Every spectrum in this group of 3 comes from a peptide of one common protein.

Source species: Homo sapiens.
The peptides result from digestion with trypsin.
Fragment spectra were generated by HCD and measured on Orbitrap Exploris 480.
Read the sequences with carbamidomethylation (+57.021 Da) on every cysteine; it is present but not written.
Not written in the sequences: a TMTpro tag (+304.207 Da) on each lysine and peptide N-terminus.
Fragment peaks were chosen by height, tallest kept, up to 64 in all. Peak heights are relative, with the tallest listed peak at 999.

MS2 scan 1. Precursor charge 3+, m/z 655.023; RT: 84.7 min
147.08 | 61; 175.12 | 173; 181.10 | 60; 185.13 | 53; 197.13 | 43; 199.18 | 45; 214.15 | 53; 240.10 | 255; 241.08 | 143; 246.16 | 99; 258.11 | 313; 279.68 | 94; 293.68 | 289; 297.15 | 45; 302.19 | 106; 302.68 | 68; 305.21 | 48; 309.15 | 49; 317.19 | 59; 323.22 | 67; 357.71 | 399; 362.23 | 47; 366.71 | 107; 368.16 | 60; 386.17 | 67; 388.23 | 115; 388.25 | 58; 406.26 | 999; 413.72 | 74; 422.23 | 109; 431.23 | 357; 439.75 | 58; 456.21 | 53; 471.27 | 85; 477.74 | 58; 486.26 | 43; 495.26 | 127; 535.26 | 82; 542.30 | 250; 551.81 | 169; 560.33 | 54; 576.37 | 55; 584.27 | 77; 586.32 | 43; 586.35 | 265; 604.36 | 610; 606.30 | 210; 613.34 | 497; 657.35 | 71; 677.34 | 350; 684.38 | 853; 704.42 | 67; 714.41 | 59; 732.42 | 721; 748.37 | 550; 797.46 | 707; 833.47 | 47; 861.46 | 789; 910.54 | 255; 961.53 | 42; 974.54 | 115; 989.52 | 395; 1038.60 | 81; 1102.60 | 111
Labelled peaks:
y1 +R	175.12
y2 +A	246.16
y3 +A	317.19
y4 +A	388.23
y5 +M[Oxidation]	535.26
y6 +A	606.30
y7 +A	677.34
y8 +A	748.37
y9^2 +L	431.23
y10 +L	974.54
y11^2 +Q	551.81
b1 +T	406.26
b3 +PT	604.36
b4 +Q	732.42
b5 +E	861.46
b6 +Q	989.52
b7 +L	1102.60
y5-CH4SO	471.27
y6-CH4SO	542.30
y7-CH4SO	613.34
y8-CH4SO	684.38
y9-CH4SO	797.46
y10-CH4SO	910.54
y11-CH4SO	1038.60
b3-H2O	586.35
b4-H2O	714.41
a3	576.37
a4	704.42
a5	833.47
a6	961.53
int. LA	185.13
int. QE-H2O	240.10
int. QE	258.11
int. QEQ-H2O	368.16
int. QEQ	386.17
int. PTQE	456.21
int. PTQEQ	584.27
tag ion	305.21
First choice: TPTQEQLLAAAM[Oxidation]AAAR
Confidence in the match: 0.99

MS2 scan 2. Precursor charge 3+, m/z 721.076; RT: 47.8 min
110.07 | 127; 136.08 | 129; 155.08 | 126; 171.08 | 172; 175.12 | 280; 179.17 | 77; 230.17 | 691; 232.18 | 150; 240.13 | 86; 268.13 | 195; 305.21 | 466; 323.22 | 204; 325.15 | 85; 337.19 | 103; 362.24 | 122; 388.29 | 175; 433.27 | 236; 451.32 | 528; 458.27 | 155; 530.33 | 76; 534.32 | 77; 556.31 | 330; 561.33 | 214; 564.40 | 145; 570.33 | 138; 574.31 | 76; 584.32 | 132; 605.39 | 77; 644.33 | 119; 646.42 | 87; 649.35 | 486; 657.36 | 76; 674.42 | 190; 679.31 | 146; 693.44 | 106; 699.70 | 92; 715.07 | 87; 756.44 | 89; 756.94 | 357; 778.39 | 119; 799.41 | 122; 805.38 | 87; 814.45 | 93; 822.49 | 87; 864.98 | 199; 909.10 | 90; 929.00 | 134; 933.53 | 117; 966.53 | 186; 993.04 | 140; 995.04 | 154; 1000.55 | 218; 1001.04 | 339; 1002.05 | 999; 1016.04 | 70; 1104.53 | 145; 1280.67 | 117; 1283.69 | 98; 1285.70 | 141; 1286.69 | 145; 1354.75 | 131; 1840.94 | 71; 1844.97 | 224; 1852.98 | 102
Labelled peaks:
y1 +K	451.32
y2 +L	564.40
y3 +E	693.44
y4 +E	822.49
y7^2 +EEK	756.94
y8^2 +D	814.45
y9^2 +T	864.98
b1 +Q	433.27
b2 +T	534.32
b3 +D	649.35
b4 +E	778.39
b8^2	799.41
parent-H2O^3	715.07
tag ion	305.21
First choice: QTDEEKEELK
Confidence in the match: 0.99

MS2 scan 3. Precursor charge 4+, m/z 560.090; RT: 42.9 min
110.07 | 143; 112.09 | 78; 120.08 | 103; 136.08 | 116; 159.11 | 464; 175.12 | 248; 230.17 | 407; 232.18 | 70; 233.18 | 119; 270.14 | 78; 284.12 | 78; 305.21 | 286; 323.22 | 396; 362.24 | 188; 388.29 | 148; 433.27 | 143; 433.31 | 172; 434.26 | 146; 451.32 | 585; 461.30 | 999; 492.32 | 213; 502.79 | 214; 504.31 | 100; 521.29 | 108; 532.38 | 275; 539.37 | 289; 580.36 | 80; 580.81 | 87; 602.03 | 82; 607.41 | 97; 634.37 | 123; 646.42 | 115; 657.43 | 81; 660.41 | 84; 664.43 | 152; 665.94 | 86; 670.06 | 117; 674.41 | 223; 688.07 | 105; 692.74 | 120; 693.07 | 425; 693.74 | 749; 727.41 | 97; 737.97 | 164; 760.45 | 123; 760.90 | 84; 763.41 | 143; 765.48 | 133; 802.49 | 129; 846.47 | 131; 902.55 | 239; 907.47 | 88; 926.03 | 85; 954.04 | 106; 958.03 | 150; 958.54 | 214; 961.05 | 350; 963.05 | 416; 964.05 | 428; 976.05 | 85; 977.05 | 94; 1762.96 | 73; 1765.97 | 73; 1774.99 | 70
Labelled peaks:
y1 +K	451.32
y4^2 +PPK	539.37
y6^2 +PR	665.94
y8^2 +GS	737.97
y8^3	492.32
y9^2 +E	802.49
y11^2 +SL	902.55
y11^3	602.03
b1 +E	434.26
b2 +S	521.29
b3 +L	634.37
b4 +E	763.41
b6 +GS	907.47
b8^2 +PR	580.81
y1-H2O	433.31
y6-NH3^2	657.43
immonium R-NH3	112.09
tag ion	305.21
First choice: ESLEGSPRPPKK
Confidence in the match: 0.99

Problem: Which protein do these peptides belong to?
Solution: Adipocyte enhancer-binding protein 1 (AEBP1, Q8IUX7).

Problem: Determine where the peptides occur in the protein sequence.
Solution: ESLEGSPRPPKK (108-119), QTDEEKEELK (331-340), TPTQEQLLAAAMAAAR (778-793).

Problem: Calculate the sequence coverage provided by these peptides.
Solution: The covered part amounts to 38 of 1158 residues (3%).